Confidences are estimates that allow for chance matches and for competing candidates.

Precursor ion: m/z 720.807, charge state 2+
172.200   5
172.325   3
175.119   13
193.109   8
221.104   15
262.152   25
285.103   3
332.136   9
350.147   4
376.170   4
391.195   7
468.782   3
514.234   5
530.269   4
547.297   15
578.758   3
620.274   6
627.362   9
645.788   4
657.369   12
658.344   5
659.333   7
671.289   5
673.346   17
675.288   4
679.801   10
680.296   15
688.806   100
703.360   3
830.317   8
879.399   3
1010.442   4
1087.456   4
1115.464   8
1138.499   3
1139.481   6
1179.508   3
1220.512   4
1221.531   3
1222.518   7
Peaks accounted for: 175.119 is y1; 262.152 is y2; 391.195 is y3; 547.297 is y4; 514.234 is y8++; 578.758 is y9++; 285.103 is b2; 530.269 is y4-NH3; 879.399 is y7-NH3; 1010.442 is y8-NH3; 1138.499 is y9-H2O; 1139.481 is y9-NH3; 221.104 is b2-CH4SO; 350.147 is b3-CH4SO; 830.317 is b7-CH4SO; 1115.464 is b9-CH4SO; 688.806 is precursor-CH4SO++
Best match: HM(ox)EMYADRESR - 0.99
Modified residues: oxidation on M2
Formula: C57H89N19O21S2
Matched intensity: 60%
Cleavages seen: 6 of 10
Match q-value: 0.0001
From protein: Acetyl-CoA carboxylase 1 (ACACA, Q13085)
Species: Homo sapiens
Order not shown by the fragments: H1-M2, M4-D7

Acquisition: Organism: Homo sapiens. Sample details: strain: HEK293T; material: cells; genotype: SFB tag knock-in at endogenous RIF1 N-terminus; treatment: bait: SFB-RIF1; extract: soluble fraction, tandem affinity purification. Protein digestion was performed with trypsin. For these measurements the instrument was Q Exactive HF and fragmentation was done by HCD.